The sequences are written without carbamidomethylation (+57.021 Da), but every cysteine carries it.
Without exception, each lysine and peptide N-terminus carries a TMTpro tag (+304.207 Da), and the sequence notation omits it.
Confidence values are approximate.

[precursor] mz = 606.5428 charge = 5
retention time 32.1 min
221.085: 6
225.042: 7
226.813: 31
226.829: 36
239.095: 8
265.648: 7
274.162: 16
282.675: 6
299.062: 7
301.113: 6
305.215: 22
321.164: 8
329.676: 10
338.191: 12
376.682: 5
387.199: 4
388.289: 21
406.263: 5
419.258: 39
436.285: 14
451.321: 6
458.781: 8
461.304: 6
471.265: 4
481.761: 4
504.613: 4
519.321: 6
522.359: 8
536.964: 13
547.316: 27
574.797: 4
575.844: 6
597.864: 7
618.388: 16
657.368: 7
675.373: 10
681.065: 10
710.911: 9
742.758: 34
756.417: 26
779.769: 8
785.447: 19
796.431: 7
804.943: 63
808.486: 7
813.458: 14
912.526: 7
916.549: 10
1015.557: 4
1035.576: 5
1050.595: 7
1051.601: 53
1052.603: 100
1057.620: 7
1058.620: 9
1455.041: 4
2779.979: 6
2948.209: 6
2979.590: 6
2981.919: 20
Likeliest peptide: NQQQGQKPPQNQQPKPDR
Est. probability: 0.99
Modifications: only the fixed ones | Chemical formula: C111[13C]21H217N35[15N]6O39 | Explained intensity: 39% | Cleavages seen: 9 of 17 | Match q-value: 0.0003 | Taxon: Bdellovibrio bacteriovorus | Measured neutral mass: 3027.678 Da
Fragment assignments: whole tag = 305.215; y3 = 387.199; b1 = 419.258; y5^2 = 458.781; y10^3 = 504.613; a2 = 519.321; y11^3 = 536.964; b2 = 547.316; internal-GQK = 618.388; b3-H2O = 657.368; b3 = 675.373; y12^3 = 681.065; b7^2 = 710.911; y14^3 = 742.758; y10^2 = 756.417; y15^3 = 785.447; y11-NH3^2 = 796.431; y11^2 = 804.943; y5 = 916.549

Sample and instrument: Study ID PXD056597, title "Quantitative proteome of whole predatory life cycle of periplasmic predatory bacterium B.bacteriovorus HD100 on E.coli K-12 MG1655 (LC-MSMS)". Sample source (organism): Bdellovibrio bacteriovorus HD100. Experimental condition: strain: HD100 and K-12 MG1655; material: cell pellet; genotype: wild type; medium: Ca/HEPES buffer. Digestion of the proteins employed trypsin. Note that the instrument was Orbitrap Fusion Lumos.